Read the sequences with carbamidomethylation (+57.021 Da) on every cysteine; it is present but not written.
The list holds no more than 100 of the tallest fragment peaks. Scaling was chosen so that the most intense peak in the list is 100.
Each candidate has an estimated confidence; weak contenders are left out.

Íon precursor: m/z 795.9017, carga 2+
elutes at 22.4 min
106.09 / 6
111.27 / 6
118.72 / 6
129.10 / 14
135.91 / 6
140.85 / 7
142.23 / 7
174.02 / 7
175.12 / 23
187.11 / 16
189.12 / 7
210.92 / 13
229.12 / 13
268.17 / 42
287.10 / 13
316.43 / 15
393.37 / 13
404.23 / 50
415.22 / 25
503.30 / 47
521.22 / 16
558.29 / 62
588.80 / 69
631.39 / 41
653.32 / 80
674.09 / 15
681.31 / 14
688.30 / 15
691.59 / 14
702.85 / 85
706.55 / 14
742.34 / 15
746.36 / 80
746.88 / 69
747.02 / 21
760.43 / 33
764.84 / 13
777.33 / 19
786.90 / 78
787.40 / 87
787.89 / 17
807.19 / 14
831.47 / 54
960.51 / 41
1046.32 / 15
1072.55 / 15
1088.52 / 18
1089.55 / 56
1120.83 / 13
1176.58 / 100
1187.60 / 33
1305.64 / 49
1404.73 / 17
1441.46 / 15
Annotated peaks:
- y1, 175.12
- y3, 404.23
- y4, 503.30
- y5, 631.39
- y6, 760.43
- y7, 831.47
- y8, 960.51
- y9, 1089.55
- y10, 1176.58
- y10^2+, 588.80
- y11, 1305.64
- y11^2+, 653.32
- y12^2+, 702.85
- y13^2+, 746.36
- b2, 187.11
- b4, 415.22
- b10, 1088.52
- b11, 1187.60
- b3-H2O, 268.17
- b7-H2O, 742.34
- p-H2O^2+, 786.90
- p-NH3^2+, 787.40
- VE internal, 229.12
Matches:
- VSVESEEAEKVTQR | 99%
Modifications: none
Calculated monoisotopic mass: 1589.7897 Da
Intensity explained: 69%
Observed mass: 1589.789 Da
Order not fixed by the main ion series: T12-Q13

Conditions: Sample conditions: run type: standard. The fragments were produced by HCD. Source: synthetic peptides.